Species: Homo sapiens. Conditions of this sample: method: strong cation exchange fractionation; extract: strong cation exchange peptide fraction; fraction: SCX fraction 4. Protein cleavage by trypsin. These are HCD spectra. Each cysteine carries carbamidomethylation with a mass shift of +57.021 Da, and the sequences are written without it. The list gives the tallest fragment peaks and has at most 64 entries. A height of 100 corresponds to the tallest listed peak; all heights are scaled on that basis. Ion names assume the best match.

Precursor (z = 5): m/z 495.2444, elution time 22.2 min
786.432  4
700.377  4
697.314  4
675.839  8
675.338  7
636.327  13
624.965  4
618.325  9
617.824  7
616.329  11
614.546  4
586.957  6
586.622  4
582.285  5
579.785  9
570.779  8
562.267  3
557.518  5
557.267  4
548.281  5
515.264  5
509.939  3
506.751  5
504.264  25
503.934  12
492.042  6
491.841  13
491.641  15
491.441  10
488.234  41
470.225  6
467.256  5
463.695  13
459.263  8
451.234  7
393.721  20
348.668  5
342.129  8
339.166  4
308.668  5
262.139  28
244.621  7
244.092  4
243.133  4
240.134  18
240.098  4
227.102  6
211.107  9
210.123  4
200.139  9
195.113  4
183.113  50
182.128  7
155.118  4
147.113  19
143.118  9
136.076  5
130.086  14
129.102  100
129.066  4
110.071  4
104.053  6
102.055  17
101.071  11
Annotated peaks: {"y1": 147.113, "y2": 262.139, "y4": 488.234, "y4^2": 244.621, "y5": 616.329, "y5^2": 308.668, "y7": 786.432, "y7^2": 393.721, "y8^2": 451.234, "y9^2": 515.264, "y10^2": 579.785, "y11^2": 636.327, "y12^2": 700.377, "y12^3": 467.256, "y13^3": 509.939, "y14^3": 548.281, "y15^3": 586.622, "y16^3": 624.965, "y1-18": 129.102, "y1-17": 130.086, "y4-18": 470.225, "y9-17^2": 506.751, "y10-18^2": 570.779, "b2-18": 210.123, "b2-17": 211.107, "b3-18": 339.166, "b5-17": 582.285, "b6-17": 697.314, "b6-18^2": 348.668, "b8-18^2": 463.695, "a1": 101.071, "a2": 200.139, "p-18^5": 491.441, "p-17^5": 491.641, "PE internal": 227.102, "IE internal": 243.133, "DQ internal": 244.092, "PED internal": 342.129, "imm(E)": 102.055, "p-17^5+i": 491.841, "p-17^5+2i": 492.042, "y15^3+i": 586.957}
Assignment: QVEKNDDDQKIEQDGIKPEDK selected as M+1
Confidence in the match: highly likely
Other possibilities: none found
Modifications: none
Intensity explained: 70%
Bonds covered: 14 of 20
Protein: Neuromodulin (GAP43, P17677)
Location: 10-30
Species: Homo sapiens
Observed mass: 2471.186 Da (M+1 peak)
Residues whose order the peaks leave open: Q1-N5, G15-I16, P18-E19